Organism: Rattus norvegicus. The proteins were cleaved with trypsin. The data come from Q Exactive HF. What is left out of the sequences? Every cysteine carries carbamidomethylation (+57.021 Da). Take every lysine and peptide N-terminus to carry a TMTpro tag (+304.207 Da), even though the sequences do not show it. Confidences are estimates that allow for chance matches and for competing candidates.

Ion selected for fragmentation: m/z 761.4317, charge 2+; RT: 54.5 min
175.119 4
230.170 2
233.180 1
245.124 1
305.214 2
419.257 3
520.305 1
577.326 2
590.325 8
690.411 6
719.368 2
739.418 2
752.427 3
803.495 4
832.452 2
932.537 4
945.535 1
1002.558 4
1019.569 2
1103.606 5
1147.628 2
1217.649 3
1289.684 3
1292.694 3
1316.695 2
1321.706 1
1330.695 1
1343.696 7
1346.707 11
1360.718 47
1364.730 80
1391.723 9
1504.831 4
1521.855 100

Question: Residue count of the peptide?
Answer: A total of 11 residues.

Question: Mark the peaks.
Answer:
y1 +R	175.12
y5	590.33
y6 +E	719.37
y7 +L	832.45
y8 +L	945.54
y9 +G	1002.56
y10 +T	1103.61
b1 +N	419.26
b2 +T	520.31
b3 +G	577.33
b4 +L	690.41
b5 +L	803.50
b6 +E	932.54
b7 +S	1019.57
b8 +Q	1147.63
y2-NH3	245.12
precursor-H2O^2+	752.43
precursor	1521.86
cleaved tag	305.21

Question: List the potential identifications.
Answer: NTGLLESQLSR (0.99)

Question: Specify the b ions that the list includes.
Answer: b1, b2, b3, b4, b5, b6, b7 and b8.